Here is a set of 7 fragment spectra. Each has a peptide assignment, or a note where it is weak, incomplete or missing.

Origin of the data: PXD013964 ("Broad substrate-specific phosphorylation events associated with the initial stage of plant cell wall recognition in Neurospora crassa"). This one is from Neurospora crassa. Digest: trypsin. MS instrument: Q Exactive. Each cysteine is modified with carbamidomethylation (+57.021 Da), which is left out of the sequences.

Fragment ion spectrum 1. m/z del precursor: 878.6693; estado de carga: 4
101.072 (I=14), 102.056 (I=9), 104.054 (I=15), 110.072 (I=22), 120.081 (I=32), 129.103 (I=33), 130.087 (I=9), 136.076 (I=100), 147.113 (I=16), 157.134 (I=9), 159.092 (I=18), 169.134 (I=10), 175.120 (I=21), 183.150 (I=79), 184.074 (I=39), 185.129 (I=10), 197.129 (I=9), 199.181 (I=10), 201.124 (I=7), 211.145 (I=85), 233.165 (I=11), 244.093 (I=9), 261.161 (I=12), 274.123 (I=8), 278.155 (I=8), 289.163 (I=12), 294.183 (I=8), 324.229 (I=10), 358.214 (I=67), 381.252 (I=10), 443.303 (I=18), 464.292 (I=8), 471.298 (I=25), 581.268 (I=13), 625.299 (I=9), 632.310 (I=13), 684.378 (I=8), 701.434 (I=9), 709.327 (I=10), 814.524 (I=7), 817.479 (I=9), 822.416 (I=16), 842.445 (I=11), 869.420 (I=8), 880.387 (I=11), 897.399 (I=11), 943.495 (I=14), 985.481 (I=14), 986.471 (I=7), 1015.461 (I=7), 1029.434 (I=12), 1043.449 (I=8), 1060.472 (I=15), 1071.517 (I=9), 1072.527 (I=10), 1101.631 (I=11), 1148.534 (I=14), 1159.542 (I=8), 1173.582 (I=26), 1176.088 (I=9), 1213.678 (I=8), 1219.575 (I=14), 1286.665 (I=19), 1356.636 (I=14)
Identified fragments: 175.120 = y1+ +R | 289.163 = y2+ +N | 581.268 = y4+ +YE | 709.327 = y5+ +Q | 822.416 = y6+ +L | 985.481 = y7+ +Y | 1148.534 = y8+ +Y | 1219.575 = y9+ +A | 1356.636 = y10+ +H | 1176.088 = y19++ | 625.299 = b6+ | 897.399 = b9+ +TGN | 1060.472 = b10+ +Y | 1159.542 = b11+ +V | 880.387 = b9-NH3+ | 1043.449 = b10-NH3+ | 869.420 = a9+ | 324.229 = internal-PLL | 381.252 = internal-PLLG | 632.310 = internal-PVTGNY | 101.072 = Q immonium | 102.056 = E immonium | 110.072 = H immonium | 136.076 = Y immonium | 159.092 = W immonium
Peptide candidates:
#1 ANQDPVTGNYVPLLGIDAWEHAYYLQYENR via the M+2 peak 0.90
Monoisotopic mass: 3508.6688 Da
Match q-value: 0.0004
Protein: Superoxide dismutase (NCU09560, V5IKH7)

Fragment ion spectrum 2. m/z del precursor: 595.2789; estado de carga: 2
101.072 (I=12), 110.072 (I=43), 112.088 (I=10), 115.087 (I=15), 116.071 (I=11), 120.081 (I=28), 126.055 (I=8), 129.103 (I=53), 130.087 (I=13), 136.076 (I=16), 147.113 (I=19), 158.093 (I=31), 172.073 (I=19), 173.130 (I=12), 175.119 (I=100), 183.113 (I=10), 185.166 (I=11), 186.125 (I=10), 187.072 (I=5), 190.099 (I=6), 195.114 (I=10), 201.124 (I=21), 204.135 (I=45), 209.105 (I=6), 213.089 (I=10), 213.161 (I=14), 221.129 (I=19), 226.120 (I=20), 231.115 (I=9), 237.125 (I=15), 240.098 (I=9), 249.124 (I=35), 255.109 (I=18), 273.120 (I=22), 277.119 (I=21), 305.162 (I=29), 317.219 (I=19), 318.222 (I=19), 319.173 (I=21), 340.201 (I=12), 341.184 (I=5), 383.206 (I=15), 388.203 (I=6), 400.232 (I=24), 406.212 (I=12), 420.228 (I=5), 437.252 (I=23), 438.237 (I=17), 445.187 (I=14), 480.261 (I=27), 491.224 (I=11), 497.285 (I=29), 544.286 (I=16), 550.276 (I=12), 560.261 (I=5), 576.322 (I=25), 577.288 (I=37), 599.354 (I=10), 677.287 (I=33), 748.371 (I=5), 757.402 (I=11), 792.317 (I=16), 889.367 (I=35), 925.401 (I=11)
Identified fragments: 175.119 = y1+ +R | 319.173 = y3+ +SG | 491.224 = y5+ +GD | 677.287 = y7+ +GE | 792.317 = y8+ +D | 889.367 = y9+ +P | 445.187 = y9++ | 201.124 = b2+ +LS | 158.093 = y1-NH3+ | 183.113 = b2-H2O+ | 173.130 = a2+ | 112.088 = R-NH3 immonium
Peptide candidates:
#1 LSVPDGEGDSGR via the M+1 peak 0.99
Monoisotopic mass: 1187.5418 Da
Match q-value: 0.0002
Protein: Actin-interacting protein (bud6, Q7RVZ1)

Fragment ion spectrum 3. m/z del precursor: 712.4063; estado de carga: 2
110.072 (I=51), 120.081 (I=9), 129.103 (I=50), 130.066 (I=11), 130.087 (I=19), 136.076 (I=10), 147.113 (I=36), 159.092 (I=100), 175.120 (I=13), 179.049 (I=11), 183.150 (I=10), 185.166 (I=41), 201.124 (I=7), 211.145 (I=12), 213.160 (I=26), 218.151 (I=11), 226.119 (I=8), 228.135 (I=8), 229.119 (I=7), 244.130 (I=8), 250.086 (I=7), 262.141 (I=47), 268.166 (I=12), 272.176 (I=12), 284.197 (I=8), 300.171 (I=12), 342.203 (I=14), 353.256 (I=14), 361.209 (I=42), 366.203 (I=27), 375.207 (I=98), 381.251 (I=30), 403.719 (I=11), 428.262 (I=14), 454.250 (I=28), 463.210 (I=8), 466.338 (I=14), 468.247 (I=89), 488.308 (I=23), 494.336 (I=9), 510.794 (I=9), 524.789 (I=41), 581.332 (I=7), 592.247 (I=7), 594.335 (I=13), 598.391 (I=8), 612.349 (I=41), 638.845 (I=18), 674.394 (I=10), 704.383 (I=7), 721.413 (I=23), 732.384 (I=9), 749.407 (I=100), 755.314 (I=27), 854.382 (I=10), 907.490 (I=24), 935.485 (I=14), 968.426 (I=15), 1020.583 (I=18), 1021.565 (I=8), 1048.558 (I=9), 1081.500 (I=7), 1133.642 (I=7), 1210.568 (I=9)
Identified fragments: 147.113 = y1+ +K | 262.141 = y2+ +D | 488.308 = y4+ +LL | 674.394 = y5+ +W | 428.262 = b4+ | 612.349 = b6+ +PS | 749.407 = b7+ +H | 375.207 = b7++ | 935.485 = b8+ +W | 468.247 = b8++ | 524.789 = b9++ +L | 581.332 = b10++ +L | 638.845 = b11++ +D | 129.103 = y1-H2O+ | 130.087 = y1-NH3+ | 244.130 = y2-H2O+ | 594.335 = b6-H2O+ | 732.384 = b7-NH3+ | 366.203 = b7-H2O++ | 721.413 = a7+ | 907.490 = a8+ | 201.124 = internal-LS | 229.119 = internal-LD | 272.176 = internal-WL-CO | 300.171 = internal-WL | 342.203 = internal-LLD | 110.072 = H immonium | 159.092 = W immonium
Peptide candidates:
#1 RLSAPSHWLLDK via the M+1 peak 0.90
Monoisotopic mass: 1421.7779 Da
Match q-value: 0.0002
Protein: 40S ribosomal protein S4 (NCU02181, Q7SE03)

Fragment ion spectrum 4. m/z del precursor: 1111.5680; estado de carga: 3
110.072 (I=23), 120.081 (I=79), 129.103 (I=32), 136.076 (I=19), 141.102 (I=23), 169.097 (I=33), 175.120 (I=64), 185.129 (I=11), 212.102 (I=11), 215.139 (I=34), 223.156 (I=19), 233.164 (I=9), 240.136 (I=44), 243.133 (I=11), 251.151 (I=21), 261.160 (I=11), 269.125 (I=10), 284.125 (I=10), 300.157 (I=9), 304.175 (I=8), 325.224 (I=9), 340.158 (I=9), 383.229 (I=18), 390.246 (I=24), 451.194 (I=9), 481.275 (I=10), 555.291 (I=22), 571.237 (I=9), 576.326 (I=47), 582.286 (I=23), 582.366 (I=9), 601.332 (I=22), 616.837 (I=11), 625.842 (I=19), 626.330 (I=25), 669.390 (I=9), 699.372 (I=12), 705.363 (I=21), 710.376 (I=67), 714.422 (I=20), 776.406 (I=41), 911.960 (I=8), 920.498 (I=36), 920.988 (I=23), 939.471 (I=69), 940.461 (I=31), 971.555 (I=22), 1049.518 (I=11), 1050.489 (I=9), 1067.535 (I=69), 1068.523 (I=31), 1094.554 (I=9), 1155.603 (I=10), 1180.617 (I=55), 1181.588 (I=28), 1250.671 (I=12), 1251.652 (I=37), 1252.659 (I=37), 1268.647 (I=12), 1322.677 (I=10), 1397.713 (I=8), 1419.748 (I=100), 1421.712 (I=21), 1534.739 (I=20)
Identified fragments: 175.120 = y1+ +R | 390.246 = y3+ +SK | 576.326 = y4+ +W | 705.363 = y5+ +E | 776.406 = y6+ +A | 939.471 = y7+ +Y | 1067.535 = y8+ +Q | 1180.617 = y9+ +L | 1251.652 = y10+ +A | 626.330 = y10++ | 1322.677 = y11+ +A | 1419.748 = y12+ +P | 710.376 = y12++ | 1534.739 = y13+ +D | 243.133 = b2+ +IE | 300.157 = b3+ +G | 582.286 = b6+ +PNA | 1250.671 = b13+ | 625.842 = b13++ | 699.372 = b14++ +F | 1049.518 = y8-H2O+ | 1050.489 = y8-NH3+ | 1068.523 = y19-NH3++ | 616.837 = b13-H2O++ | 215.139 = a2+ | 141.102 = internal-PA-CO | 169.097 = internal-PA | 185.129 = internal-LA | 212.102 = internal-PN | 233.164 = internal-FL-CO | 240.136 = internal-PAA | 261.160 = internal-FL | 269.125 = internal-GPN | 284.125 = internal-EGP | 383.229 = internal-PTLA | 481.275 = internal-PAALQ | 601.332 = internal-PTLAAF | 120.081 = F immonium | 136.076 = Y immonium | 1252.659 = y10+ 13C
Peptide candidates:
#1 IEGPNASKPTLAAFLATDDPAALQYAEWSKR via the M+1 peak 0.99
Monoisotopic mass: 3330.6885 Da
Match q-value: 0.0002
Protein: Methylenetetrahydrofolate dehydrogenase [NAD(+)] (NCU00963, V5IRP0)

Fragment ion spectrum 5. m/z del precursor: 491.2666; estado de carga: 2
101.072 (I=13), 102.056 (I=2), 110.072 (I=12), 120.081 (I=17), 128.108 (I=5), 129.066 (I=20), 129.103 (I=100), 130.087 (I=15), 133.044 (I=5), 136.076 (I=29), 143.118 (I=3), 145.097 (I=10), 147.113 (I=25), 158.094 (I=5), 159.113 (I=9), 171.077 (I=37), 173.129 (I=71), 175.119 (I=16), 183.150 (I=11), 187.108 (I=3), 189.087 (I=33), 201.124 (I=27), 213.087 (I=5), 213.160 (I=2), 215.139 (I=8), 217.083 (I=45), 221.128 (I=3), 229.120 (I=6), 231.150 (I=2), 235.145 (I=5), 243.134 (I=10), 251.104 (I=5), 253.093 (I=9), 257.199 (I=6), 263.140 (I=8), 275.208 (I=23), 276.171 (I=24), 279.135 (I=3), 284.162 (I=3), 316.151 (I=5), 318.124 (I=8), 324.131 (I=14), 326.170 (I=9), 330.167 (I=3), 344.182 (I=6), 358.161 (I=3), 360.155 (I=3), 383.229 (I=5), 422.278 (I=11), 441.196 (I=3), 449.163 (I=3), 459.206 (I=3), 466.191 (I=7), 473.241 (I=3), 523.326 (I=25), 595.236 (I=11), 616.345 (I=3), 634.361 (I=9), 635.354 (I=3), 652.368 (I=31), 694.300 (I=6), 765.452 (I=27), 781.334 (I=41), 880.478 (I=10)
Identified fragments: 147.113 = y1+ +K | 275.208 = y2+ +K | 422.278 = y3+ +F | 523.326 = y4+ +T | 652.368 = y5+ +E | 765.452 = y6+ +I | 383.229 = y6++ | 880.478 = y7+ +D | 217.083 = b2+ +TD | 330.167 = b3+ +I | 459.206 = b4+ +E | 129.103 = y1-H2O+ | 130.087 = y1-NH3+ | 257.199 = y2-H2O+ | 634.361 = y5-H2O+ | 441.196 = b4-H2O+ | 189.087 = a2+ | 326.170 = internal-IET-H2O | 344.182 = internal-IET | 358.161 = internal-DIE | 102.056 = E immonium | 120.081 = F immonium
Peptide candidates:
#1 TDIETFKK 0.99
Monoisotopic mass: 980.5179 Da
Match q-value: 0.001
Protein: Elongation factor Tu (NCU03737, Q1K7X3)

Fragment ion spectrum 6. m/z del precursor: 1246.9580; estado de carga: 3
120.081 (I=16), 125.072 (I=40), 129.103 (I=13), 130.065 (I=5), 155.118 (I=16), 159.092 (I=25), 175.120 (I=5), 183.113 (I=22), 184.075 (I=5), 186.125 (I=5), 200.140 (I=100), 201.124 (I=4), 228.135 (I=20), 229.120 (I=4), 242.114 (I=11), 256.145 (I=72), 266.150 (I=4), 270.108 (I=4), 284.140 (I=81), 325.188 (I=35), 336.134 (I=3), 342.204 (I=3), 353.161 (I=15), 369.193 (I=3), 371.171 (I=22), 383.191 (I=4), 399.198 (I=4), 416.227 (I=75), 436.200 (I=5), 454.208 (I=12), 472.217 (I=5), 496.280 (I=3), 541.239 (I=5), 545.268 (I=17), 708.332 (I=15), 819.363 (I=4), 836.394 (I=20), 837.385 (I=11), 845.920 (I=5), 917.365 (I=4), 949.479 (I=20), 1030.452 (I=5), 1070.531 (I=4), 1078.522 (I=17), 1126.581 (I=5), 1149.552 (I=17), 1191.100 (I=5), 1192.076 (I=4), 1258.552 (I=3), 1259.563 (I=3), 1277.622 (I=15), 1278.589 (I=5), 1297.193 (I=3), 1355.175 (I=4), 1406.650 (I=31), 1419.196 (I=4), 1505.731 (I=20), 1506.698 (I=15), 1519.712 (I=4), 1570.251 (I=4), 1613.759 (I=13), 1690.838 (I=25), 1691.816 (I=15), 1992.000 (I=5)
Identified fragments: 175.120 = y1+ +R | 416.227 = y4+ +PSG | 545.268 = y5+ +E | 708.332 = y6+ +Y | 836.394 = y7+ +Q | 949.479 = y8+ +I | 1078.522 = y9+ +E | 1149.552 = y10+ +A | 1277.622 = y11+ +Q | 1406.650 = y12+ +E | 1505.731 = y13+ +V | 1690.838 = y15+ +GK | 845.920 = y15++ | 1992.000 = y18+ +STI | 1126.581 = y20++ +LF | 1191.100 = y21++ +E | 1297.193 = y23++ +LV | 1419.196 = y25++ +ED | 228.135 = b2+ +NL | 325.188 = b3+ +P | 1030.452 = b9+ | 1258.552 = b11+ +DL | 399.198 = y4-NH3+ | 819.363 = y7-NH3+ | 200.140 = a2+ | 186.125 = internal-GK | 201.124 = internal-DL-CO | 229.120 = internal-DL | 242.114 = internal-PSG | 256.145 = internal-PW-CO | 284.140 = internal-PW | 342.204 = internal-LVE | 353.161 = internal-PWS-H2O | 371.171 = internal-PWS | 472.217 = internal-PWST | 120.081 = F immonium | 159.092 = W immonium | 1259.563 = b11+ 13C
Peptide candidates:
#1 NLPWSTSN(deam)EDLVELFSTIGKVEQAEIQYEPSGR via the M+1 peak 0.40
#2 NLPWSTSNEDLVELFSTIGKVEQAEIQYEPSGR via the M+2 peak 0.30
#3 N(deam)LPWSTSNEDLVELFSTIGKVEQAEIQYEPSGR via the M+1 peak 0.15
Either deamidation, or the instrument picked a heavier isotope.
Protein: RNP domain-containing protein (NCU02404, V5ILJ4)

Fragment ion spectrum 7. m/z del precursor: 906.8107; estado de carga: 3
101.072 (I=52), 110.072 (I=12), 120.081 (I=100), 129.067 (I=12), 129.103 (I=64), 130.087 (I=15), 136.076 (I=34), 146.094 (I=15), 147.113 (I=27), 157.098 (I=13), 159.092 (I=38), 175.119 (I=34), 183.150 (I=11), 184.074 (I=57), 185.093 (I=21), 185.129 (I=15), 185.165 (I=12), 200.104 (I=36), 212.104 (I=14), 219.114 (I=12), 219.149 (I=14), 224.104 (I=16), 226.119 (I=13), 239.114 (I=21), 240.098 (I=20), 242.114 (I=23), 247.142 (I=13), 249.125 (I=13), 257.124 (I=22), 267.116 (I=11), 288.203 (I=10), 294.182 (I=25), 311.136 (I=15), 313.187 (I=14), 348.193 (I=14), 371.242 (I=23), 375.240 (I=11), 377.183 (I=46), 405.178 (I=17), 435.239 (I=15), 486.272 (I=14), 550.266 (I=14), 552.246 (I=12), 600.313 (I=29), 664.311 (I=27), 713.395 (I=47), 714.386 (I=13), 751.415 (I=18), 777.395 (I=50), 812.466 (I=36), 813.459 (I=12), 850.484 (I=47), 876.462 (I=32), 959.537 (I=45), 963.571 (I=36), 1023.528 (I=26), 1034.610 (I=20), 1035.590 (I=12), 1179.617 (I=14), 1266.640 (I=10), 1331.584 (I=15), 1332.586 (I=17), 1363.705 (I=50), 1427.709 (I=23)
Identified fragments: 175.119 = y1+ +R | 288.203 = y2+ +L | 435.239 = y3+ +M(ox) | 550.266 = y4+ +D | 664.311 = y5+ +N | 777.395 = y6+ +L | 876.462 = y7+ +V | 1023.528 = y8+ +F | 1427.709 = y12+ | 375.240 = b3+ +KFV | 751.415 = b6+ +QTF | 850.484 = b7+ +V | 963.571 = b8+ +L | 1034.610 = b9+ +A | 371.242 = y3-CH4SO+ | 600.313 = y5-CH4SO+ | 713.395 = y6-CH4SO+ | 812.466 = y7-CH4SO+ | 959.537 = y8-CH4SO+ | 1179.617 = y10-CH4SO+ | 1363.705 = y12-CH4SO+ | 486.272 = b4-NH3+ | 224.104 = internal-PSG-H2O | 242.114 = internal-PSG | 313.187 = internal-LAQ | 348.193 = internal-TFV | 377.183 = internal-QTF | 405.178 = internal-PSGY | 552.246 = internal-PSGYF | 101.072 = Q immonium | 120.081 = F immonium | 136.076 = Y immonium
Peptide candidates:
#1 KFVQTFVLAQQPSGYFVLNDM(ox)LR via the M+1 peak 0.95
Monoisotopic mass: 2716.4047 Da
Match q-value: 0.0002
Protein: NTF2 and RRM domain-containing protein (NCU07574, Q7S118)